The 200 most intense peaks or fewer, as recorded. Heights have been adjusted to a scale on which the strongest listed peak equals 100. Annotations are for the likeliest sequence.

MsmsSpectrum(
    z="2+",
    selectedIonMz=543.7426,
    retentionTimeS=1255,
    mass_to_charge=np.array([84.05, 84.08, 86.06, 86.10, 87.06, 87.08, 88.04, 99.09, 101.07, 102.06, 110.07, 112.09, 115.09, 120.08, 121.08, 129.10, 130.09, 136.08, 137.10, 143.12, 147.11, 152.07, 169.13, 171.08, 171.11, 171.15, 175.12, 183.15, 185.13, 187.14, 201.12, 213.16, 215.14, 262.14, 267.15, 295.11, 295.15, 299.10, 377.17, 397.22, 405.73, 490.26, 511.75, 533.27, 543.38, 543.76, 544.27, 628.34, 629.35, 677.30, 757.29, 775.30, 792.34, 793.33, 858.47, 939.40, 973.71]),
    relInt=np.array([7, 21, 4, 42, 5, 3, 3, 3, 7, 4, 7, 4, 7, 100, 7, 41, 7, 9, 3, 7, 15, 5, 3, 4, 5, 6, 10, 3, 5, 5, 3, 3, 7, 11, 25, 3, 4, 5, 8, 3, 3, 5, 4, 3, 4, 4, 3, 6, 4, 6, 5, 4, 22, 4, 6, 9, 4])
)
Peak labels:
- 147.11: y1 +K
- 262.14: y2 +D
- 377.17: y3 +D
- 677.30: y6 +NSV
- 792.34: y7 +D
- 939.40: y8 +F
- 295.15: b2 +FF
- 129.10: y1-H2O
- 130.09: y1-NH3
- 267.15: a2
- 84.08: K-NH3 immonium
- 87.06: N immonium
- 88.04: D immonium
- 120.08: F immonium
- 121.08: F immonium 13C
Match: FFDNSVDDK
How sure: 99%
Molecular formula: C48H67N11O18; Calculated mass: 1085.4666 Da; Precursor mass error: +3.8 ppm; Backbone bonds with an ion: 6 of 8; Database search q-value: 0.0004; Protein: Ion-translocating oxidoreductase complex subunit E (rnfE, B0MDM8); Position in protein: 225-233; Precursor neutral mass: 1085.471 Da

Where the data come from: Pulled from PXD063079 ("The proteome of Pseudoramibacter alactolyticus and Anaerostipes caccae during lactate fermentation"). The study covers Anaerostipes caccae and Pseudoramibacter alactolyticus. Sample conditions: material: cells; time: mid-exponential phase. Proteolytic enzyme: trypsin. Precursors were fragmented using HCD; instrument: Q Exactive.